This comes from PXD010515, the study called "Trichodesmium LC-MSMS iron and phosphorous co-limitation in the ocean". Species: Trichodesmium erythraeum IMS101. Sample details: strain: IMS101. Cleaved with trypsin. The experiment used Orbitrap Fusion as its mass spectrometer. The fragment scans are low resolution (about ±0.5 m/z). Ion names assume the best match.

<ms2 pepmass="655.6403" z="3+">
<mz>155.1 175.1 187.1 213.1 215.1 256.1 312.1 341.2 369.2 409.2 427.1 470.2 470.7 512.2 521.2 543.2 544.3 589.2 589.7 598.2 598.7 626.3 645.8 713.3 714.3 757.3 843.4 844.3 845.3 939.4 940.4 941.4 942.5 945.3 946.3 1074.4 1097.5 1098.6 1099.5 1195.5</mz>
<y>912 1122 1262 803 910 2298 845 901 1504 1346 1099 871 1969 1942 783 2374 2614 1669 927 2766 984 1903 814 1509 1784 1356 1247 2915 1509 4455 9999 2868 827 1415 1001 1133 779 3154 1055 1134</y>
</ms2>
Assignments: 175.1: y1, 312.1: y2, 626.3: y5, 757.3: y6, 844.3: y7, 945.3: y8, 1074.4: y9, 521.2: y4-H2O, 427.1: b4-H2O, 213.1: y3++ or b2-H2O, 845.3: y7 iso1, 946.3: y8 iso1
ID: ETLTLEGM(+15.99)ETSMSNLHR, probability 90%
Mods: oxidation on M8
Precursor error: +0.6 ppm
Explained intensity: 22%
Residues whose order the peaks leave open: E1-M8, S13-L15